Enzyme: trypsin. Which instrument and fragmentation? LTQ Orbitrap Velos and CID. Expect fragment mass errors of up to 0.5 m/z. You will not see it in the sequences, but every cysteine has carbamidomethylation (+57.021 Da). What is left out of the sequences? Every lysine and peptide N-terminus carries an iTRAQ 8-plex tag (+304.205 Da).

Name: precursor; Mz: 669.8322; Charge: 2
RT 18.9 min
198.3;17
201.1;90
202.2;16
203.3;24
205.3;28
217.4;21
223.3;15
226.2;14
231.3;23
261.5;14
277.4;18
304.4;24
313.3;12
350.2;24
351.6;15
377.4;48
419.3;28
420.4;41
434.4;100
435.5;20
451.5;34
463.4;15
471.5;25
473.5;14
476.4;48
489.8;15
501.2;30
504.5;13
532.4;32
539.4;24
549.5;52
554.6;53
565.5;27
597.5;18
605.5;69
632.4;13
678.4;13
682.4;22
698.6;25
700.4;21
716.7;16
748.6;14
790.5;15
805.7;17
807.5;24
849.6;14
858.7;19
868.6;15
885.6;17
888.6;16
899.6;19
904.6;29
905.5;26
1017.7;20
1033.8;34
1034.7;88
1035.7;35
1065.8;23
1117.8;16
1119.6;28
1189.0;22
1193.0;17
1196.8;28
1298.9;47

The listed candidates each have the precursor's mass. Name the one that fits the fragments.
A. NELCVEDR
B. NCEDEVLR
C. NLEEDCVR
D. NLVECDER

C, NLEEDCVR. Ion matches (b and y): 2 for A, 1 for B, 9 for C and 5 for D.

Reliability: 95%
Marked peaks:
419.3  b1+
434.4  y3+
435.5  y3+ isotope
504.5  a2+
532.4  b2+
549.5  y4+
678.4  y5+
790.5  b4+
807.5  y6+